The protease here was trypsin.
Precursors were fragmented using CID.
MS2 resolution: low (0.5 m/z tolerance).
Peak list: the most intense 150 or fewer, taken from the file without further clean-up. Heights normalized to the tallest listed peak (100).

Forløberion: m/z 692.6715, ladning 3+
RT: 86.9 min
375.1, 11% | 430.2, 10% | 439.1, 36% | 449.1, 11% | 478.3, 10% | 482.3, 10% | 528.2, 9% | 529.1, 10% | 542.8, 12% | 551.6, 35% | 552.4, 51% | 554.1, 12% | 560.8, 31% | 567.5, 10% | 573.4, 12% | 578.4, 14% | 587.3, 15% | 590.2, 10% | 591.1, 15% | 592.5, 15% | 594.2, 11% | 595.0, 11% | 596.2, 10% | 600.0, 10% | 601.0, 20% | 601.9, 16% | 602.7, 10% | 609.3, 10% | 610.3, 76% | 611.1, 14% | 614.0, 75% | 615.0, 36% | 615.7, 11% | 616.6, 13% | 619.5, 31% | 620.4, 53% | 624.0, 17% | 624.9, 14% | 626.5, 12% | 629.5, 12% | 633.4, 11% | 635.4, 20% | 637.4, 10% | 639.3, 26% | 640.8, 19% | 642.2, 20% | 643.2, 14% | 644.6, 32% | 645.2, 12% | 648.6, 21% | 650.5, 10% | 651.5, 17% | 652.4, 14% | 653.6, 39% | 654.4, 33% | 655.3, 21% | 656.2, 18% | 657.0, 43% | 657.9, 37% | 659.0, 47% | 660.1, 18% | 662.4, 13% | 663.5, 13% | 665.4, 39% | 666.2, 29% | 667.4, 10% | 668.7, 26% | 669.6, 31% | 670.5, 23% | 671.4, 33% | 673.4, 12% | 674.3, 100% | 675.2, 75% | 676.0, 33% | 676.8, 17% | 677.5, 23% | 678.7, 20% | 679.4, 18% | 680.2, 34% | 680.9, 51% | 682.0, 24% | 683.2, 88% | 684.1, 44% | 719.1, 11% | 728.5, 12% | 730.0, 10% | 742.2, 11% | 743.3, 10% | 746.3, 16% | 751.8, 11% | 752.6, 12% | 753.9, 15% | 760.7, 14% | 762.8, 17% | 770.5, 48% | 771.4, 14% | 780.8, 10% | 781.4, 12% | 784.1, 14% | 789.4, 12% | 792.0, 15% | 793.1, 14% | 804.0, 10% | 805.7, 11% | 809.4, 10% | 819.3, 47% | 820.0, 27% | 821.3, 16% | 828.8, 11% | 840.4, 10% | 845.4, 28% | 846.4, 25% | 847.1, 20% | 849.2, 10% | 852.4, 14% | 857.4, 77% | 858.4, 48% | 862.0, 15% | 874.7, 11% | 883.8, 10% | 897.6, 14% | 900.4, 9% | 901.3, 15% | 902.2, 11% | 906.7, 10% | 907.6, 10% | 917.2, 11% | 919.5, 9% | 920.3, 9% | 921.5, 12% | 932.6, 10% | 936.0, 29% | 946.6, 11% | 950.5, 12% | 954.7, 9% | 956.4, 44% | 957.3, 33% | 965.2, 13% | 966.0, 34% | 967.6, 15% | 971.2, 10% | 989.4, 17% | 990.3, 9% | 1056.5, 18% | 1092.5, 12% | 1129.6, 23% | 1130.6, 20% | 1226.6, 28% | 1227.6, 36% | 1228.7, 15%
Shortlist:
  DMKPETFASLVSSMLYEK	near certain
Elemental formula: C92H146N20O30S2
Explained intensity: 22%
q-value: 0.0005
Measured neutral mass: 2074.993 Da
Order not fixed by the main ion series: D1-K3, P4-F7, A8-L10, Y16-K18
Peak annotations: 439.1 is y3 | 552.4 is y4 | 683.2 is y5 | 770.5 is y6 | 857.4 is y7 | 956.4 is y8 | 1227.6 is y11 | 375.1 is b3 | 560.8 is b10²⁺ | 610.3 is b11²⁺ | 762.8 is b14²⁺ | 819.3 is b15²⁺ | 684.1 is y5 M+1 | 771.4 is y6 M+1 | 858.4 is y7 M+1 | 957.3 is y8 M+1 | 1228.7 is y11 M+1